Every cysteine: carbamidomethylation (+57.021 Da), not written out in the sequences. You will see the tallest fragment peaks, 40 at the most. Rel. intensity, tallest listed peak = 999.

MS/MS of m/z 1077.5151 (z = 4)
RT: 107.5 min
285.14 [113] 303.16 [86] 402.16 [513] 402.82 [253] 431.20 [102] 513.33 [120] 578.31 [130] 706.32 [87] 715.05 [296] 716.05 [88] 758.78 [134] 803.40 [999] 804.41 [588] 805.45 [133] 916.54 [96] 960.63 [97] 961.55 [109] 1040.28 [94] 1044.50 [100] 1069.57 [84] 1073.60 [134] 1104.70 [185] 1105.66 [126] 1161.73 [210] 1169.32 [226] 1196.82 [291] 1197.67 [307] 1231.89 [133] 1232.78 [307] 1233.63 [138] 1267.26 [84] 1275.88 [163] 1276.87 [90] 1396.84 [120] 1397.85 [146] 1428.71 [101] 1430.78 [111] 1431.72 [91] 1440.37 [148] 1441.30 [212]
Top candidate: FHSTYEELTGWLREAEEELAASGGQSPTGEQIPQFQQR (prob. 90%)
Modified residues: none
Chemical formula: C188H280N52O65
Calculated monoisotopic mass: 4306.0203 Da
Mass error: +2.5 ppm
Cleavages seen: 15 of 37
Source protein: Microtubule-actin cross-linking factor 1, isoforms 6/7 (Macf1, Q69ZZ9)
Position in protein: 1489-1526
Protein's organism: Mus musculus
Precursor neutral mass: 4306.031 Da
Residues the ladder does not order: F1-H2, S3-E17, L19-A20, G23-Q25, P27-E30, Q37-R38
Matched peaks:
285.14 → b2
303.16 → y2
402.16 → y6++
431.20 → y3
578.31 → y4
706.32 → y5
715.05 → y12++
803.40 → y6
804.41 → y6 isotope
916.54 → y7
960.63 → b26+++
1040.28 → b17++
1044.50 → y8
1104.70 → b18++
1196.82 → b20++
1231.89 → b21++
1275.88 → b22++
1396.84 → b25++
1428.71 → y12
1440.37 → b26++

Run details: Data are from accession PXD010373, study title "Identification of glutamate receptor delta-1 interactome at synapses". Sample: Mus musculus. Conditions of this sample: strain: Swiss; material: brain synaptic membrane fraction; time: postnatal day 15; extract: immunoprecipitation, on-bead tryptic digest. Digestion of the proteins employed trypsin. Spectra from Orbitrap Fusion Lumos, fragmentation method HCD. Fragment tolerance: 0.5 m/z.